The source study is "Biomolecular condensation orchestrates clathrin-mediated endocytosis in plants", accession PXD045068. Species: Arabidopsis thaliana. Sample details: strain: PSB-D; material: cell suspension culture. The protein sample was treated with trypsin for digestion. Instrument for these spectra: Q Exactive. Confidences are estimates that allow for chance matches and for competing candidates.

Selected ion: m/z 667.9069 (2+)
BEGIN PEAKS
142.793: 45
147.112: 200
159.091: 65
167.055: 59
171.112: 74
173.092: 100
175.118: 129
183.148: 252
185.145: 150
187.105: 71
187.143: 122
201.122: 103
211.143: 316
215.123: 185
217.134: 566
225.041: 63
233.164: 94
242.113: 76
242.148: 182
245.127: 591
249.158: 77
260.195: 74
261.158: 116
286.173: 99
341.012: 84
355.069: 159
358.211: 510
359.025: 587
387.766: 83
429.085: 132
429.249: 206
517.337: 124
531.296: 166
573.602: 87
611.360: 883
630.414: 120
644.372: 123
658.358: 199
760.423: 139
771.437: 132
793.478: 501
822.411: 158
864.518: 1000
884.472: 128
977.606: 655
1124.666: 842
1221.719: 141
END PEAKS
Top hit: IPFLAYLASVLK - 0.99
PTMs: none
Chemical formula: C67H107N13O15
Calculated monoisotopic mass: 1333.8010 Da
Precursor mass error: -1.3 ppm
Share of listed intensity explained: 66%
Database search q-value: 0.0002
Precursor neutral mass: 1333.799 Da
Order not shown by the fragments: A8-V10
Assigned peaks: [(147.112, "y1"), (183.148, "a2"), (187.105, "int. SV"), (211.143, "b2"), (217.134, "int. PF-28"), (233.164, "int. FL-28"), (245.127, "int. PF"), (260.195, "y2"), (261.158, "int. FL"), (358.211, "b3"), (429.249, "int. PFLA"), (517.337, "y5"), (611.360, "y11^2"), (630.414, "y6"), (793.478, "y7"), (864.518, "y8"), (977.606, "y9"), (1124.666, "y10"), (1221.719, "y11")]